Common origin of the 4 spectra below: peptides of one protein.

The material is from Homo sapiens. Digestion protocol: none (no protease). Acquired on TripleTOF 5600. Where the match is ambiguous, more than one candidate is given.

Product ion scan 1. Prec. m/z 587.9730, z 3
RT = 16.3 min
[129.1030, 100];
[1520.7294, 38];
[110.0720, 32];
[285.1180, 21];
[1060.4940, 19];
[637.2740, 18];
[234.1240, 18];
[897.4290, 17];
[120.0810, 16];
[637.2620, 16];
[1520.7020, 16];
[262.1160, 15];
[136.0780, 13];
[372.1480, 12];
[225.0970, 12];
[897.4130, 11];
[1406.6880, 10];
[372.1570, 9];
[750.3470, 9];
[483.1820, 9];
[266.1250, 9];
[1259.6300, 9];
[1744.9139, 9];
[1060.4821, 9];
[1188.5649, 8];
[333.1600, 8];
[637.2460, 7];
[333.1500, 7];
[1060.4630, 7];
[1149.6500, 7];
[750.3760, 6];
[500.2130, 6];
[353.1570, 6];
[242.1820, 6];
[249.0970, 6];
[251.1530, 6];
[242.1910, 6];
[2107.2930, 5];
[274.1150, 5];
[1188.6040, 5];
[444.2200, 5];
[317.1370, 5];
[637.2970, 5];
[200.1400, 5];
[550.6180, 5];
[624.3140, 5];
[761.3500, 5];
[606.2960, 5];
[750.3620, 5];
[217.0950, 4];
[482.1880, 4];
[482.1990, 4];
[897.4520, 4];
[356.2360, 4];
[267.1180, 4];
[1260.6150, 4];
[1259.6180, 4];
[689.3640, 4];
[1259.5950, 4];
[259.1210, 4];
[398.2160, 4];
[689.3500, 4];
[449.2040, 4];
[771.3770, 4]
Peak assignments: {"immonium H": 110.0720, "immonium F": 120.0810, "immonium Y": 136.0780, "b2": 242.1820, "y2-18": 267.1180, "y2": 285.1180, "int(NFA)": 333.1600, "int(HQS)": 353.1570, "b3": 356.2360, "y3": 372.1480, "int(FLH)": 398.2160, "y7^2": 449.2040, "y4-18": 482.1990, "y4-17": 483.1820, "y4": 500.2130, "y5": 637.2740, "y6": 750.3470, "y7": 897.4290, "y8": 1060.4821, "y9": 1188.5649, "y10": 1259.6180, "y10 isotope": 1260.6150, "y11": 1406.6880, "y12": 1520.7294}
Shortlist:
- LKNFAKYFLHQSHE, confident

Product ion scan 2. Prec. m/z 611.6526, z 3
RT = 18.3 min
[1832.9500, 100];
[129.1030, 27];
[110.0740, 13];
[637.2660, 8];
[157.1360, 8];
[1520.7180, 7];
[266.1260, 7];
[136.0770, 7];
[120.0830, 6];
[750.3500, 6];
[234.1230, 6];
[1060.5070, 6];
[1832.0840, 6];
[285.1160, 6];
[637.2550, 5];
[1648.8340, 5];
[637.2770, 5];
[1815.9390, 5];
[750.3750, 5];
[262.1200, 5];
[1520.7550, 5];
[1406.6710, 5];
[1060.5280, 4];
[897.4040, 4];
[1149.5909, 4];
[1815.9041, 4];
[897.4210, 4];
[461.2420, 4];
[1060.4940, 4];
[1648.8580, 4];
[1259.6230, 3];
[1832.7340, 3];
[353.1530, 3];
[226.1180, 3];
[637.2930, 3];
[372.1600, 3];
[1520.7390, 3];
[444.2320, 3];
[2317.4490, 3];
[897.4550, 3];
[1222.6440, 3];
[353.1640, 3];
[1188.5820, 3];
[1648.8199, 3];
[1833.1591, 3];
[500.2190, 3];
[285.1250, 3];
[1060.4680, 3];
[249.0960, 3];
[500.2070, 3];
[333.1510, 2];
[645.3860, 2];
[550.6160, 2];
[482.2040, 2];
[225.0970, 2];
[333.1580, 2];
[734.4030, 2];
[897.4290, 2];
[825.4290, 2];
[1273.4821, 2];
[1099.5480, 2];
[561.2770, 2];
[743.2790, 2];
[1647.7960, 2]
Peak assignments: {"immonium H": 110.0740, "immonium F": 120.0830, "immonium Y": 136.0770, "a2": 157.1360, "y2": 285.1160, "int(NFA)": 333.1580, "int(HQS)": 353.1530, "y3": 372.1600, "y4-18": 482.2040, "y4": 500.2070, "int(YFLH)": 561.2770, "y5": 637.2660, "b6": 645.3860, "y6": 750.3500, "y7": 897.4210, "y8": 1060.4940, "y9": 1188.5820, "y10": 1259.6230, "y11": 1406.6710, "y12": 1520.7180, "y13": 1648.8199, "parent": 1832.9500}
Shortlist:
- ALKNFAKYFLHQSHE, confident

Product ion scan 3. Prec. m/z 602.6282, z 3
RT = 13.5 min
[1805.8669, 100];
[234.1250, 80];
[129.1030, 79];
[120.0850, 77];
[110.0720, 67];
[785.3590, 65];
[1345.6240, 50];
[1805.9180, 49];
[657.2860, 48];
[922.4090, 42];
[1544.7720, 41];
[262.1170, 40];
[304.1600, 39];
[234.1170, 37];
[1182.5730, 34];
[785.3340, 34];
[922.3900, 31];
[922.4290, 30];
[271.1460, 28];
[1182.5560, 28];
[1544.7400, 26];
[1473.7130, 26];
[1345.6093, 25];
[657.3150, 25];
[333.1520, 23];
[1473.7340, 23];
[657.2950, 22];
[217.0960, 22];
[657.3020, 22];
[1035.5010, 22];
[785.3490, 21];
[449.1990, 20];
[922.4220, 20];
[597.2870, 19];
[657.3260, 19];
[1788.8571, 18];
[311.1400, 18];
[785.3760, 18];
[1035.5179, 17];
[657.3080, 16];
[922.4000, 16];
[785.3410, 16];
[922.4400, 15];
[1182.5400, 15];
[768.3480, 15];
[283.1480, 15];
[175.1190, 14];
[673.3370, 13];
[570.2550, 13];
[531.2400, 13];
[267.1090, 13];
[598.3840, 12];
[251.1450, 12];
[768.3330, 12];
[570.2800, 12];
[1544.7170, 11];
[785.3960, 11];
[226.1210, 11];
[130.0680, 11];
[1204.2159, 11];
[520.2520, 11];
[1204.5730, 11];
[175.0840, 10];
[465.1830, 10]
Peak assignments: {"immonium H": 110.0720, "y1": 175.1190, "a2": 234.1250, "b2": 262.1170, "y2": 304.1600, "b3": 333.1520, "y4": 570.2550, "y5": 657.2950, "y6-17": 768.3330, "y6": 785.3490, "y7": 922.4090, "y8": 1035.5010, "y9": 1182.5730, "y10": 1345.6240, "y11": 1473.7130, "y12": 1544.7720, "parent": 1805.8669}
Shortlist:
- NFAKYFLHQSHEER, confident

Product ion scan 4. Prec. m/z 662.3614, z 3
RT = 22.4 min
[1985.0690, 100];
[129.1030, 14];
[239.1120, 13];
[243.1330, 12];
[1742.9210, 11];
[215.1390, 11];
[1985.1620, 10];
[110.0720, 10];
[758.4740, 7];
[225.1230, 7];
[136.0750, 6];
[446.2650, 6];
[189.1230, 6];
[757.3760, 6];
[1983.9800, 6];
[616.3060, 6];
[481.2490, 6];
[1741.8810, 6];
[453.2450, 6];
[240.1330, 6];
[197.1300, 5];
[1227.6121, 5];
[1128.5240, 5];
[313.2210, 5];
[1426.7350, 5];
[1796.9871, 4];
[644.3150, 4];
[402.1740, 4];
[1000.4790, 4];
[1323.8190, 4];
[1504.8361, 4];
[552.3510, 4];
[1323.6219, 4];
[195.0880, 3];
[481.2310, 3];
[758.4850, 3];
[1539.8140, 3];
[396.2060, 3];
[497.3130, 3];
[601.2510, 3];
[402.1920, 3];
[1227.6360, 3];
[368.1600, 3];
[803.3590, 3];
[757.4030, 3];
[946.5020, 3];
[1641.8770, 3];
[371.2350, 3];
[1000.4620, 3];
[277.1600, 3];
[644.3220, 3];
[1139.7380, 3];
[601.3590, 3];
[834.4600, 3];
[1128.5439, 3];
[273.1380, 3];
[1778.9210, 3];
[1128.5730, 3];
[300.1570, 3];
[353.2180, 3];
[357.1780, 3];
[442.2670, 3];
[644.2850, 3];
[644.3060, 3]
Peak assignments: {"immonium H": 110.0720, "immonium Y": 136.0750, "y2": 189.1230, "a2": 215.1390, "b2-18": 225.1230, "b2": 243.1330, "y3-18": 300.1570, "int(KAI)": 313.2210, "int(LNE)": 357.1780, "int(ETH)": 368.1600, "y7-17^2": 371.2350, "int(THY)": 402.1740, "int(AIKE)": 442.2670, "y4": 446.2650, "a4": 453.2450, "b4": 481.2490, "a5": 616.3060, "b5": 644.3060, "b6": 757.3760, "y7": 758.4740, "b14^2": 834.4600, "b16-18^2": 946.5020, "b8": 1000.4790, "b9": 1128.5240, "b10": 1227.6121, "b12": 1426.7350, "y13": 1504.8361, "b13": 1539.8140, "y14": 1641.8770, "y15": 1742.9210, "b15-18": 1778.9210, "b15": 1796.9871, "parent": 1985.0690}
Shortlist:
- IETHYLNEQVKAIKELG, confident

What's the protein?
Ferritin heavy chain (FTH1, P02794).

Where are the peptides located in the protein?
ALKNFAKYFLHQSHE (48-62), LKNFAKYFLHQSHE (49-62), NFAKYFLHQSHEER (51-64), IETHYLNEQVKAIKELG (134-150).

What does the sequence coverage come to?
Covered residues: 34/183 (19%).